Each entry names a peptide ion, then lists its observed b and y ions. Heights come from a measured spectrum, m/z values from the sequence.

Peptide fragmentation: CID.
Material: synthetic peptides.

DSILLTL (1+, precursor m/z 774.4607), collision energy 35
316.150: 80 b(3)
346.234: 10 y(3)
429.234: 260 b(4)
459.318: 60 y(4)
542.318: 790 b(5)
572.402: 30 y(5)
643.366: 1000 b(6)
659.434: 10 y(6)

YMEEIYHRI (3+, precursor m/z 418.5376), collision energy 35
213.135: 10 y(3)^2+
288.203: 30 y(2)
295.111: 170 b(2)
351.208: 60 y(5)^2+
424.154: 30 b(3)
425.262: 70 y(3)
480.251: 1000 y(7)^2+
545.771: 650 y(8)^2+
553.196: 30 b(4)
561.755: 20 b(8)^2+
588.325: 80 y(4)
666.280: 20 b(5)
701.409: 20 y(5)

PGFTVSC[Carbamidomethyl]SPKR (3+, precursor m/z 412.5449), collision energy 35
155.081: 120 b(2)
175.119: 40 y(1)
200.637: 10 y(3)^2+
244.153: 40 y(4)^2+
302.150: 80 b(3)
303.214: 30 y(2)
324.168: 50 y(5)^2+
367.684: 240 y(6)^2+
400.267: 210 y(3)
403.198: 130 b(4)
417.219: 70 y(7)^2+
467.742: 410 y(8)^2+
487.299: 140 y(4)
502.266: 80 b(5)
541.277: 350 y(9)^2+
569.787: 1000 y(10)^2+
589.298: 20 b(6)
647.329: 80 y(5)
734.361: 160 y(6)
833.430: 40 y(7)

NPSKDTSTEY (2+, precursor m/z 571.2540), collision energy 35
182.081: 180 y(1)
212.103: 110 b(2)
299.135: 20 b(3)
311.124: 80 y(2)
365.672: 10 b(7)^2+
412.171: 80 y(3)
416.196: 20 b(8)^2+
422.190: 10 y(7)^2+
427.230: 60 b(4)
465.706: 20 y(8)^2+
480.717: 1000 b(9)^2+
499.203: 120 y(4)
514.233: 680 y(9)^2+
542.257: 170 b(5)
600.251: 50 y(5)
643.305: 120 b(6)
715.278: 60 y(6)
730.337: 110 b(7)
831.384: 240 b(8)
843.373: 170 y(7)
930.405: 270 y(8)
960.427: 470 b(9)
1027.458: 20 y(9)